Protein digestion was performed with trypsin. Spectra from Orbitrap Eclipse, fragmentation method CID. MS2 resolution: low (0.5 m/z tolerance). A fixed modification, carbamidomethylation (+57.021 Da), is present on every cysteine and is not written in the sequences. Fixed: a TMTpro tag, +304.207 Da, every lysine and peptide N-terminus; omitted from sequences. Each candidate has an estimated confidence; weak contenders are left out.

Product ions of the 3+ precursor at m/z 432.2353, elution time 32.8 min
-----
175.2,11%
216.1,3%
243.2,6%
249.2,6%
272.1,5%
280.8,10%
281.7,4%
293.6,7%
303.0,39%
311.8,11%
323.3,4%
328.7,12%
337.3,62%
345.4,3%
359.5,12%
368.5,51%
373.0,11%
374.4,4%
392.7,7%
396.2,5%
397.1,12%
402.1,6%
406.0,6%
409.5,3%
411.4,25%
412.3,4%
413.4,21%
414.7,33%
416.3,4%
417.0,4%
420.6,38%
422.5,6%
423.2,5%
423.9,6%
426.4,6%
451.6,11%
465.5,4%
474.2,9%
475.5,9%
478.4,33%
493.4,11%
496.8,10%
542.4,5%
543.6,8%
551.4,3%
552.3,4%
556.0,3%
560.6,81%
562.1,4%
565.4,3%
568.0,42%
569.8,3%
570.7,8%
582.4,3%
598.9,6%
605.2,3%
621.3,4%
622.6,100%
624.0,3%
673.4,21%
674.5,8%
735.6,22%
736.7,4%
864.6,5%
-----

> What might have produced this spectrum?
STELEQQR
Probability: 99%
Other contenders: none in contention

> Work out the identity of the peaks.
y1 175.2; y2 303.0; y4++ 280.8; y5 673.4; y5++ 337.3; y6++ 402.1; b2 493.4; b3 622.6; b3++ 311.8; b4 735.6; b4++ 368.5; b5 864.6; b6++ 496.8; y3-H2O 413.4; b2-H2O 475.5; b4-H2O++ 359.5; a2 465.5; y4 or b7++ 560.6; y5 iso1 674.5; b4 iso1 736.7